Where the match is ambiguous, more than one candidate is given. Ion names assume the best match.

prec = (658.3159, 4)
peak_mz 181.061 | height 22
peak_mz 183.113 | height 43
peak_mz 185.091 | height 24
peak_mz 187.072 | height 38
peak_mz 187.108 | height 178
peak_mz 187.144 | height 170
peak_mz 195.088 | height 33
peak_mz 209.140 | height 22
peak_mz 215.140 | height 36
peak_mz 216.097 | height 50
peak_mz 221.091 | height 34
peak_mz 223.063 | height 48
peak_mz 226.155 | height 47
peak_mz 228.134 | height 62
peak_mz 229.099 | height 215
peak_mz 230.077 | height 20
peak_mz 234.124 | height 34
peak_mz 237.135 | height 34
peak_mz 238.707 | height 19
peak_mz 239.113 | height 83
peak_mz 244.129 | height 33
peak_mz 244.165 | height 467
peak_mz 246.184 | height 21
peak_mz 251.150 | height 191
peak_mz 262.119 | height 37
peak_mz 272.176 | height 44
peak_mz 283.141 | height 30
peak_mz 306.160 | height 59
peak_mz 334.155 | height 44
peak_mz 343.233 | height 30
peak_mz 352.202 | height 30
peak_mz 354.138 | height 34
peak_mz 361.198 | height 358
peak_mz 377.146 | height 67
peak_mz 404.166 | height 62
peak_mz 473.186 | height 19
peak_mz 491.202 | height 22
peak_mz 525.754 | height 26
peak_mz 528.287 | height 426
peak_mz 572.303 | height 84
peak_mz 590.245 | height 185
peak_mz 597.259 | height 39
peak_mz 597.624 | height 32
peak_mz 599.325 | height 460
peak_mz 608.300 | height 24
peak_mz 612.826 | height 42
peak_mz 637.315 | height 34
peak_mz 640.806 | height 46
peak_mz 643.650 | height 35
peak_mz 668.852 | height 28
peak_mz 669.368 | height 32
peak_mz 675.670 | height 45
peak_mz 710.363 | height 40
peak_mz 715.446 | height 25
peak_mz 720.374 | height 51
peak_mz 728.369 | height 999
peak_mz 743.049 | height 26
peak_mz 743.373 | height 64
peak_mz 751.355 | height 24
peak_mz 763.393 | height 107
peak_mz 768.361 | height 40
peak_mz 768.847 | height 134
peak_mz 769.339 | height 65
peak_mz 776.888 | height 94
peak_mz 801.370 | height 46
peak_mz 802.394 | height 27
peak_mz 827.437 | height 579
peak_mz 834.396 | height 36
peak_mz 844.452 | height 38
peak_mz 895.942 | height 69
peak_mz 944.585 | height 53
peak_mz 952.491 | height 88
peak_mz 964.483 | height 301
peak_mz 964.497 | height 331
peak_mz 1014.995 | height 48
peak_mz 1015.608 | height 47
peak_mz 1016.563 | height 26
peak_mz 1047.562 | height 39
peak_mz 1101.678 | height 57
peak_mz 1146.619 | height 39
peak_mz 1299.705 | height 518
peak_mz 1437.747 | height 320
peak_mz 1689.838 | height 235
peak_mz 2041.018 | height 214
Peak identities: 221.091 [b2], 226.155 [y2-H2O], 244.165 [y2], 343.233 [y3], 572.303 [y5], 801.370 [b14(2+)]
Likeliest peptide: YGTPFDKEPVHGIC(cam)FYFNDVPK - 60%
Precursor neutral mass: 2629.234 Da

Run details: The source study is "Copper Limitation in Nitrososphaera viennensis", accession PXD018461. The sample was prepared from Nitrososphaera viennensis EN76. Sample details: strain: EN76; material: cells; treatment: copper limitation (TETA chelator); time: 13 days; extract: TRIzol protein extract. Digest: trypsin. MS used: Q Exactive Plus. Multiply charged fragments may be listed at their singly charged m/z, since the data were charge-deconvoluted.